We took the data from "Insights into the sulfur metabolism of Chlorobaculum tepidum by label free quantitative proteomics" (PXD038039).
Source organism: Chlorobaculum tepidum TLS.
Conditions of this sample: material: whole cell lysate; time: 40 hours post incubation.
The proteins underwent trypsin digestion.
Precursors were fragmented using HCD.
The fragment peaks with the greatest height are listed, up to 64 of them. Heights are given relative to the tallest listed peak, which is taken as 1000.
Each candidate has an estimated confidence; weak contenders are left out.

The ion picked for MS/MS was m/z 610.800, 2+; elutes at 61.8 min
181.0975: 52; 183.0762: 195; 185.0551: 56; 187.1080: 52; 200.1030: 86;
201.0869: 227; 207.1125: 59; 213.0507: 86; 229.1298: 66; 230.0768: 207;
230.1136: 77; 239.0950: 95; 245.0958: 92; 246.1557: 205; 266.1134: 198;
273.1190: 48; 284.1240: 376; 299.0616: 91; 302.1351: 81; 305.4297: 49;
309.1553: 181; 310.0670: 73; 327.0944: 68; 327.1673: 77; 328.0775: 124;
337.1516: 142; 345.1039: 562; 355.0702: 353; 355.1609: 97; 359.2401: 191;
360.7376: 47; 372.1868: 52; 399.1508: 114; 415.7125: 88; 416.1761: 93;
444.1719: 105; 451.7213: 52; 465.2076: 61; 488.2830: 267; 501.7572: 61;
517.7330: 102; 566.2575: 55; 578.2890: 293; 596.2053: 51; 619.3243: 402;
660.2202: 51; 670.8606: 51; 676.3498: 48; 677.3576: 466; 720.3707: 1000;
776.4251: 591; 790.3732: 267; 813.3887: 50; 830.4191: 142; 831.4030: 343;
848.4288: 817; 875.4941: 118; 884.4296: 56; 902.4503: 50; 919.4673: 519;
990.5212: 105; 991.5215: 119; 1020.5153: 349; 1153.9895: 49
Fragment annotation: 246.1557 y2 +AR, 359.2401 y3 +I, 488.2830 y4 +E, 619.3243 y5 +M, 720.3707 y6 +T, 848.4288 y7 +Q, 919.4673 y8 +A, 1020.5153 y9 +T, 201.0869 b2 +EA, 302.1351 b3 +T, 229.1298 y2-17, 830.4191 y7-18, 831.4030 y7-17, 415.7125 y7-18^2, 451.7213 y8-17^2, 501.7572 y9-18^2, 183.0762 b2-18, 284.1240 b3-18, 355.1609 b4-18, 200.1030 internal-AQ, 230.1136 internal-QT, 372.1868 internal-ATAQ
Peptide call: EATAQTMEIAR 99%
Molecular formula: C49H85N15O19S; Monoisotopic mass: 1219.5867 Da; Taxon: Chlorobaculum tepidum